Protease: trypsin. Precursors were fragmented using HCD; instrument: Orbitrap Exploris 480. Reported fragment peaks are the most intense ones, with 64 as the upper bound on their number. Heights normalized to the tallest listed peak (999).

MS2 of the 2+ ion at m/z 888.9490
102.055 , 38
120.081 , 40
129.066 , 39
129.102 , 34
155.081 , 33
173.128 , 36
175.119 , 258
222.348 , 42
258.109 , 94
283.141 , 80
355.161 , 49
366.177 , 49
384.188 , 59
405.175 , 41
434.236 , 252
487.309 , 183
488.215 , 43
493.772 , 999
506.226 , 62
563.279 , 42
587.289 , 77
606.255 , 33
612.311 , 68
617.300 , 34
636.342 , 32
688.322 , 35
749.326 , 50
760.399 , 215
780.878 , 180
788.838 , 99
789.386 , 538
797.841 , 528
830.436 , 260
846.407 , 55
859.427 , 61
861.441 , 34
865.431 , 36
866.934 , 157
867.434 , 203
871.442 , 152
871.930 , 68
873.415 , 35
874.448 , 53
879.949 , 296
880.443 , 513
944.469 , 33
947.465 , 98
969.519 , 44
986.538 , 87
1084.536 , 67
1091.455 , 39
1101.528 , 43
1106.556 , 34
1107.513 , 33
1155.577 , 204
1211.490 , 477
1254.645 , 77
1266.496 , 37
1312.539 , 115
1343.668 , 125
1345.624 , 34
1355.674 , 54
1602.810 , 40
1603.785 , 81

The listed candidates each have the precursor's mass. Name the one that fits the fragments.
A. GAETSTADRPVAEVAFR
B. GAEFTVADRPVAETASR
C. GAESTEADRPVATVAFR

B, peptide GAEFTVADRPVAETASR. b and y ions with a match: 4 for A, 14 for B and 4 for C.

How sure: 0.99
Matched peaks: 175.119 is y(1) +R, 434.236 is y(4) +TAS, 563.279 is y(5) +E, 830.436 is y(8) +PVA, 986.538 is y(9) +R, 493.772 is y(9)²⁺, 636.342 is y(12)²⁺ +VAD, 760.399 is y(14)²⁺ +FT, 129.066 is b(2) +GA, 258.109 is b(3) +E, 405.175 is b(4) +F, 506.226 is b(5) +T, 947.465 is b(9), 1343.668 is b(13), 969.519 is y(9)-NH3, 1084.536 is y(10)-NH3, 1155.577 is y(11)-NH3, 1254.645 is y(12)-NH3, 488.215 is b(5)-H2O, 587.289 is b(6)-H2O, 879.949 is prec-H2O²⁺, 102.055 is imm E, 120.081 is imm F, 880.443 is prec-H2O²⁺ 13C